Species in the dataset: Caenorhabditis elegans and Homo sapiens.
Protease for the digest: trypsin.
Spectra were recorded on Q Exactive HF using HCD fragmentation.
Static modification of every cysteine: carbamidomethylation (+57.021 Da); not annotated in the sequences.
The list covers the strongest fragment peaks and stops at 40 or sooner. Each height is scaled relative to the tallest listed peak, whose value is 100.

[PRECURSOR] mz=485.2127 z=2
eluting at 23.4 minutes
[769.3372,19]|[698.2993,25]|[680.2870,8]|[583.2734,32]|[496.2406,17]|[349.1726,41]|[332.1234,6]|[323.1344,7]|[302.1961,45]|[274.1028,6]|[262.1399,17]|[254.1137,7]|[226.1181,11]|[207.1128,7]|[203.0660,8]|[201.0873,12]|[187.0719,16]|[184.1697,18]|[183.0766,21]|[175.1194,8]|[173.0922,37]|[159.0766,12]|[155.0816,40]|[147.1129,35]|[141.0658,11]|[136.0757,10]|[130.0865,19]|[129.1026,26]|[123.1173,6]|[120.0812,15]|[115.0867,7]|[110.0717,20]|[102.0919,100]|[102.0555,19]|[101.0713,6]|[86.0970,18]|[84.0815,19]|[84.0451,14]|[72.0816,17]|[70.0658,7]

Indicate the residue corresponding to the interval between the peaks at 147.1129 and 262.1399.
Measured gap 115.0270 versus residue mass 115.0269: a match to aspartate (D).

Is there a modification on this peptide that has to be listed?
No, none to report.

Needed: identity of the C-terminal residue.
Lysine (K)

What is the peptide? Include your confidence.
EAADSFSDK
Match confidence: 0.99

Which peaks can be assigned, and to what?
* 84.0451 = E-H2O immonium
* 84.0815 = K-NH3 immonium
* 102.0555 = a1
* 120.0812 = F immonium
* 129.1026 = y1-H2O
* 130.0865 = y1-NH3
* 147.1129 = y1
* 159.0766 = int AD-CO
* 173.0922 = a2
* 183.0766 = b2-H2O
* 187.0719 = int AD
* 201.0873 = b2
* 203.0660 = int DS
* 254.1137 = b3-H2O
* 262.1399 = y2
* 274.1028 = int ADS
* 349.1726 = y3
* 496.2406 = y4
* 583.2734 = y5
* 680.2870 = y6-H2O
* 698.2993 = y6
* 769.3372 = y7

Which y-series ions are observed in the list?
y1, y2, y3, y4, y5, y6 and y7.

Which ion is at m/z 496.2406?
Identity of m/z 496.2406: y4 - the last 4 residues (FSDK), charge 1+.

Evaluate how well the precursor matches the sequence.
The calculated m/z is 485.2116, so the error is +2.2 ppm.